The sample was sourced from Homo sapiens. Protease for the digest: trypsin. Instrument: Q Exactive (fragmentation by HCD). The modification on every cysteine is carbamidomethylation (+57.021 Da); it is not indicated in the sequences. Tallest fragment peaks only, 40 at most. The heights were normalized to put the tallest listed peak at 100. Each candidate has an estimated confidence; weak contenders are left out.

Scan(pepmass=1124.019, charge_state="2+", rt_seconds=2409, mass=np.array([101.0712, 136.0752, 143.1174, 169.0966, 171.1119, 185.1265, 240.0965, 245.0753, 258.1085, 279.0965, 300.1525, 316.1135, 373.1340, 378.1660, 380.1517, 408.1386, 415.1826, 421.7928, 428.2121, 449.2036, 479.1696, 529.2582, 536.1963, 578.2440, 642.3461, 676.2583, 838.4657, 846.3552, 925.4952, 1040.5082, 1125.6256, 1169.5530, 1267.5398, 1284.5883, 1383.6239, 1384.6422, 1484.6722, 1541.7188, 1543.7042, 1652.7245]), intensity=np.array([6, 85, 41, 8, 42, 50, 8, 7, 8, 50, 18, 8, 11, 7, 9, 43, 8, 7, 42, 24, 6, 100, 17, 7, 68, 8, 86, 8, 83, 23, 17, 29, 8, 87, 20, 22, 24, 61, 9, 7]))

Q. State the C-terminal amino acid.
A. R (arginine).

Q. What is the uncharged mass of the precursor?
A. From (m/z − 1.00728) × 2 we get 2246.023 Da.

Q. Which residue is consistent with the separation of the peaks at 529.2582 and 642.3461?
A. The gap amounts to 113.0879; the matching residue is leucine or isoleucine (L/I) at residue mass 113.0841.

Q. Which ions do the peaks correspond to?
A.
185.13,y(1) +R[+10.0083]
300.15,y(2) +D
428.21,y(3) +Q
529.26,y(4) +T
642.35,y(5) +L
838.47,y(7) +PV
925.50,y(8) +S
1040.51,y(9) +D
1169.55,y(10) +E
1284.59,y(11) +D
1541.72,y(14) +GTV
171.11,b(2) +AV
449.20,b(4) +YD
578.24,b(5) +E
846.36,b(8)-H2O
143.12,a(2)
240.10,internal EQ-H2O
245.08,internal DE
258.11,internal EQ
279.10,internal YD
373.13,internal DEQ
378.17,internal VYD
408.14,internal YDE
536.20,internal YDEQ
101.07,Q immonium
136.08,Y immonium

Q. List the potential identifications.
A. AVYDEQGTVDEDSPVLTQDR[+10.0083] (99%)